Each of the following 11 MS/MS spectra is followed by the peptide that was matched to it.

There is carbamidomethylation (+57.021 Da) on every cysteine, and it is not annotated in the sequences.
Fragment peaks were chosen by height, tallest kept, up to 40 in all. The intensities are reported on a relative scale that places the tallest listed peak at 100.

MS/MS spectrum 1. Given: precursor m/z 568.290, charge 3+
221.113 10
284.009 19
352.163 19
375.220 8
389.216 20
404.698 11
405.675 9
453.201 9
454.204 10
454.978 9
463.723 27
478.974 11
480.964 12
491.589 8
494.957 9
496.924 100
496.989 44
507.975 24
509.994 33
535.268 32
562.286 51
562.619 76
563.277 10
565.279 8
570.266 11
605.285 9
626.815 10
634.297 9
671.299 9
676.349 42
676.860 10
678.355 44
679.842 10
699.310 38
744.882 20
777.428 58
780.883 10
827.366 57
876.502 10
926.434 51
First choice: VDHVNLVVQEEHER - secure, 99%
Modified residues: none; Elemental formula: C72H115N23O25; Order taken from the database: H12-R14
Fragment annotation: 496.924 (y12^3), 562.619 (prec-NH3^3), 777.428 (b7), 827.366 (y6), 926.434 (y7), 562.286 (prec-H2O^3), 678.355 (b6), 676.349 (y11^2), 699.310 (y5), 535.268 (y13^3), 463.723 (y7^2), 389.216 (b7^2), 744.882 (y12^2), 352.163 (b3), 570.266 (y4), 876.502 (b8), 221.113 (y3^2), 626.815 (y10^2), 405.675 (y6-NH3^2), 565.279 (b5)

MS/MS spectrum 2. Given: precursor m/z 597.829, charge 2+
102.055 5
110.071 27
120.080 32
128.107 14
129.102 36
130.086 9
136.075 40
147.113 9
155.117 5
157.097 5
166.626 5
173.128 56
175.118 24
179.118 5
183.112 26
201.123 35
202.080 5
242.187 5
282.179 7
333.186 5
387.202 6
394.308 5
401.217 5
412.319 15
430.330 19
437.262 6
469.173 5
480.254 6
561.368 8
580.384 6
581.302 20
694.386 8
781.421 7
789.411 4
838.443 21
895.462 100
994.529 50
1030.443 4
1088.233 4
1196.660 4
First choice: VTVGGSITFSAR - secure, 99%
Modified residues: none; Elemental formula: C52H87N15O17; Order taken from the database: V1-T2, S10-A11
Fragment annotation: 895.462 (y9), 173.128 (a2), 994.529 (y10), 129.102 (int VG-CO), 201.123 (b2), 120.080 (imm F), 183.112 (b2-H2O), 175.118 (y1), 838.443 (y8), 581.302 (y5), 694.386 (y6), 781.421 (y7), 282.179 (b3-H2O), 480.254 (y4), 157.097 (int VG), 333.186 (y3), 202.080 (int GGS)

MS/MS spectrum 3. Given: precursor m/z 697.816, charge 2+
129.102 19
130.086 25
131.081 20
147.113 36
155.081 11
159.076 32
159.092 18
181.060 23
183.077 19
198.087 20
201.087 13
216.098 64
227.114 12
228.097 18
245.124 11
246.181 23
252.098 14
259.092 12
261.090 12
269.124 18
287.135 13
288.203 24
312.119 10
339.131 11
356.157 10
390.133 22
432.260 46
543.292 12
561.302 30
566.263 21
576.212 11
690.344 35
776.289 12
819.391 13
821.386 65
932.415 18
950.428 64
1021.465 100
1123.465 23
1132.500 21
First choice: ASSQAEMEEWVK - secure, 99%
Modified residues: none; Elemental formula: C59H91N15O22S; Order taken from the database: A1-S2, S3-Q4
Fragment annotation: 1021.465 (y8), 821.386 (y6), 950.428 (y7), 216.098 (int SQ), 432.260 (y3), 147.113 (y1), 690.344 (y5), 159.076 (b2), 561.302 (y4), 130.086 (y1-NH3), 246.181 (y2), 390.133 (int EME), 566.263 (y9-H2O^2), 1132.500 (y9-NH3), 198.087 (int SQ-H2O), 131.081 (a2), 183.077 (int AE-H2O), 129.102 (y1-H2O), 228.097 (b3-H2O), 269.124 (int SQA-H2O), 932.415 (y7-H2O), 159.092 (imm W), 287.135 (int SQA), 201.087 (int AE), 543.292 (y4-H2O), 259.092 (int EE), 261.090 (int EM), 576.212 (int MEEW), 356.157 (b4-H2O)

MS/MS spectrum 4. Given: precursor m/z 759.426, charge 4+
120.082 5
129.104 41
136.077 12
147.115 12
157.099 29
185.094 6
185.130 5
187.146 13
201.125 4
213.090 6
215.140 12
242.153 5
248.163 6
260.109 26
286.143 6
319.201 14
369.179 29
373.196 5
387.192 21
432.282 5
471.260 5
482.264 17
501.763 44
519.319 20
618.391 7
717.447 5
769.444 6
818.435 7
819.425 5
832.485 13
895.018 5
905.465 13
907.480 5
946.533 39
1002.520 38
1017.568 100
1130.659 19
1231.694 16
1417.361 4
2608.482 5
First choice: (carb)-AGLITPIVFNAHIKGVETIANDVVSLATK - probable, 85%
Modified residues: carbamylation on the N-terminus; Elemental formula: C137H228N36O41; Order taken from the database: A1-E17
Fragment annotation: 1017.568 (y10), 129.104 (y1-H2O), 946.533 (y9), 157.099 (int GV), 387.192 (int GVET), 519.319 (y5), 1130.659 (y11), 1231.694 (y12), 319.201 (y3), 187.146 (int IT-CO), 832.485 (y8), 147.115 (y1), 215.140 (int IT), 618.391 (y6), 248.163 (y2), 286.143 (int GVE), 432.282 (y4), 185.130 (int IA), 717.447 (y7), 120.082 (imm F), 201.125 (int SL)

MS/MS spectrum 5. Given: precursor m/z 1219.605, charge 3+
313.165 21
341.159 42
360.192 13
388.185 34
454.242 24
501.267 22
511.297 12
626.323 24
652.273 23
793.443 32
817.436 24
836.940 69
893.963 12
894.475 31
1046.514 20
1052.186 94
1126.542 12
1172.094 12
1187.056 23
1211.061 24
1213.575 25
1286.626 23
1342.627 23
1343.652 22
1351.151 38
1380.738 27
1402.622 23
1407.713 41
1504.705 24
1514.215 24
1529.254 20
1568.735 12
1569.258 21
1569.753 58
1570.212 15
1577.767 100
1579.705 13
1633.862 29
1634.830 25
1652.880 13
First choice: (ac)-ALYIPGWIENDEIQWNPPRPEINKDDVQHK - probable, 90%
Modified residues: acetylation on the N-terminus; Elemental formula: C166H246N44O50; Order taken from the database: A1-I4, G6-I8, N10-D11, E12-W15, P17-D25, V27-K30
Fragment annotation: 1577.767 (y26^2), 836.940 (y14^2), 1569.753 (y26-NH3^2 isotope), 341.159 (int PGW), 1351.151 (y22^2), 626.323 (y5), 454.242 (int IPGW), 1342.627 (y22-NH3^2), 1286.626 (y21^2), 1569.258 (y26-NH3^2), 1529.254 (y25^2), 511.297 (y4), 1172.094 (y19^2), 893.963 (y15^2)

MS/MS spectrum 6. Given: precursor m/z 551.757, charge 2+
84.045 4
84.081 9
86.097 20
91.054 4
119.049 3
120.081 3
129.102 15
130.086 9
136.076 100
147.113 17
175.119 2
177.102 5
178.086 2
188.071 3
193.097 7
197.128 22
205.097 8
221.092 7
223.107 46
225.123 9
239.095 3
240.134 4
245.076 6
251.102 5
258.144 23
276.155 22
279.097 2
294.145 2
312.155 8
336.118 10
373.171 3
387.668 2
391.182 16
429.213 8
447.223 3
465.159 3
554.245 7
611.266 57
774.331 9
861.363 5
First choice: QLSYGYDEK - secure, 99%
Modified residues: none; Elemental formula: C49H71N11O18; Order taken from the database: Q1-L2
Fragment annotation: 136.076 (imm Y), 611.266 (y5), 223.107 (int SY-CO), 258.144 (y2-H2O), 276.155 (y2), 86.097 (imm L/I), 147.113 (y1), 391.182 (y3), 129.102 (y1-H2O), 336.118 (int GYD), 84.081 (imm K-NH3), 225.123 (b2-NH3), 774.331 (y6), 130.086 (y1-NH3), 312.155 (b3-NH3), 193.097 (int YG-CO), 554.245 (y4), 221.092 (int YG), 245.076 (int DE), 861.363 (y7), 251.102 (int SY), 84.045 (imm E-H2O), 465.159 (int GYDE), 373.171 (y3-H2O), 387.668 (y6^2), 279.097 (int YD)

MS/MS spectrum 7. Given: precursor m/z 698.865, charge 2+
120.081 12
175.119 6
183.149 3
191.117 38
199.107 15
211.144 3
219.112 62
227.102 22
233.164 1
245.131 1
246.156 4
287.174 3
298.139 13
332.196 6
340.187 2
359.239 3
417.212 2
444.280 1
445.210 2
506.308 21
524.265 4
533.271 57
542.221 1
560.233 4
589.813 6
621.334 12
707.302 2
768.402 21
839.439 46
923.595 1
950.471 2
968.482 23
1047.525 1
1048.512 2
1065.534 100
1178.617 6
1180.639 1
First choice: AFLPEAFDFIAR - secure, 99%
Modified residues: none; Elemental formula: C68H97N15O17; Order taken from the database: A1-F2
Fragment annotation: 1065.534 (y9), 219.112 (b2), 533.271 (y9^2), 839.439 (y7), 191.117 (a2), 968.482 (y8), 227.102 (int PE), 506.308 (y4), 768.402 (y6), 199.107 (int PE-CO), 298.139 (int PEA), 120.081 (imm F), 621.334 (y5), 589.813 (y10^2), 332.196 (b3), 1178.617 (y10), 175.119 (y1), 560.233 (int PEAFD), 246.156 (y2), 524.265 (y9-H2O^2), 359.239 (y3), 211.144 (int LP), 183.149 (int LP-CO), 950.471 (y8-H2O), 445.210 (int PEAF), 1048.512 (y9-NH3), 707.302 (int PEAFDF), 340.187 (int LPE), 1047.525 (y9-H2O)

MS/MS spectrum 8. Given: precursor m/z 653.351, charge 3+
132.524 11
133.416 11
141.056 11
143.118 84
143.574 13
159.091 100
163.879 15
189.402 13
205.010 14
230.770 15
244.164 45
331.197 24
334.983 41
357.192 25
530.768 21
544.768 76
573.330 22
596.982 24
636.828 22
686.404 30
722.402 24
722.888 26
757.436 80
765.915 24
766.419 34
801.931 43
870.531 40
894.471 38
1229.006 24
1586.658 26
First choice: GLWASHADHLLALLESPK - secure, 99%
Modified residues: none; Elemental formula: C90H140N24O25; Order taken from the database: G1-L2, H6-L10, L14-E15, P17-K18
Fragment annotation: 159.091 (imm W), 143.118 (a2), 757.436 (y7), 544.768 (b10^2), 244.164 (y2), 870.531 (y8), 894.471 (y16^2), 766.419 (y14^2 isotope), 686.404 (y6), 357.192 (b3), 722.402 (y13^2), 331.197 (y3), 765.915 (y14^2), 573.330 (y5), 636.828 (b12^2)

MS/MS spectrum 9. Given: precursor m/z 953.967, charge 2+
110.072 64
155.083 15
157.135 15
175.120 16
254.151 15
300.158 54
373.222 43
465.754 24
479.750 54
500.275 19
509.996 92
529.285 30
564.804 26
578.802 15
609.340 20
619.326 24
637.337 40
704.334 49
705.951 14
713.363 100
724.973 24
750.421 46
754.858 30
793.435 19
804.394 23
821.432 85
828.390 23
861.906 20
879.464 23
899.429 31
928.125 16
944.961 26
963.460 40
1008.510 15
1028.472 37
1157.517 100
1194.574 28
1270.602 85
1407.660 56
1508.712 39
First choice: AIDVTHLEEADGGPEPTR - secure, 99%
Modified residues: none; Elemental formula: C80H127N23O31; Order taken from the database: A1-I2, G12-E15, P16-T17
Fragment annotation: 713.363 (y7), 1157.517 (y11), 1270.602 (y12), 110.072 (imm H), 1407.660 (y13), 300.158 (b3), 704.334 (y13^2), 750.421 (b7), 373.222 (y3), 637.337 (b6), 1508.712 (y14), 1028.472 (y10), 899.429 (y9), 754.858 (y14^2), 1194.574 (b11), 944.961 (prec-H2O^2), 619.326 (b6-H2O), 828.390 (y8), 804.394 (y15^2), 879.464 (b8), 861.906 (y16^2), 609.340 (a6), 500.275 (b5), 175.120 (y1), 155.083 (int GP), 157.135 (a2), 1008.510 (b9)

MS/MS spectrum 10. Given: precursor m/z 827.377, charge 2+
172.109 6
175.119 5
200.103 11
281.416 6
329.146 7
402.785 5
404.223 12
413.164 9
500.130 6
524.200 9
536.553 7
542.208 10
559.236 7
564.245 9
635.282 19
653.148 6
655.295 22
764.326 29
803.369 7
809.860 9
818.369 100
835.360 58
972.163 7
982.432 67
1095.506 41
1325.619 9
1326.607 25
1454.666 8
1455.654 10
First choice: QAETELFAEAEEMR - secure, 99%
Modified residues: none; Elemental formula: C69H108N18O27S; Order taken from the database: Q1-A2, T4-E5, E11-M13
Fragment annotation: 818.369 (prec-H2O^2), 982.432 (y8), 835.360 (y7), 1095.506 (y9), 764.326 (y6), 655.295 (b6-NH3), 635.282 (y5), 200.103 (b2), 542.208 (b5-NH3), 564.245 (y4), 413.164 (b4-NH3), 329.146 (b3), 559.236 (b5), 172.109 (a2), 175.119 (y1)

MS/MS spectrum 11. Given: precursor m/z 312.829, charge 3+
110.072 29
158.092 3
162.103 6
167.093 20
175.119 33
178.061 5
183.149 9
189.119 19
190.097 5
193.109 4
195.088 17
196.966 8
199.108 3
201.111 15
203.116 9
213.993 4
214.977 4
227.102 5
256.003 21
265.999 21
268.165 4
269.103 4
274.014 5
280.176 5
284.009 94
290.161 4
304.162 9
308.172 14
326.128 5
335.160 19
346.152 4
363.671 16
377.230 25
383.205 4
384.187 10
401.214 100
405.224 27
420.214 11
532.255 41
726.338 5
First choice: PLGHMPER - secure, 99%
Modified residues: none; Elemental formula: C40H65N13O11S; Order taken from the database: none
Fragment annotation: 401.214 (y3), 532.255 (y4), 175.119 (y1), 110.072 (imm H), 405.224 (b4), 377.230 (a4), 167.093 (int GH-CO), 335.160 (y5^2), 195.088 (int GH), 363.671 (y6^2), 201.111 (y3^2), 308.172 (int LGH), 420.214 (y7^2), 384.187 (y3-NH3), 203.116 (b4^2), 183.149 (a2), 304.162 (y2), 227.102 (int PE), 326.128 (int GHM), 726.338 (y6), 268.165 (b3), 383.205 (y3-H2O), 199.108 (int PE-CO), 158.092 (y1-NH3)

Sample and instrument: The sample originates from Homo sapiens. The method of fragmentation was HCD.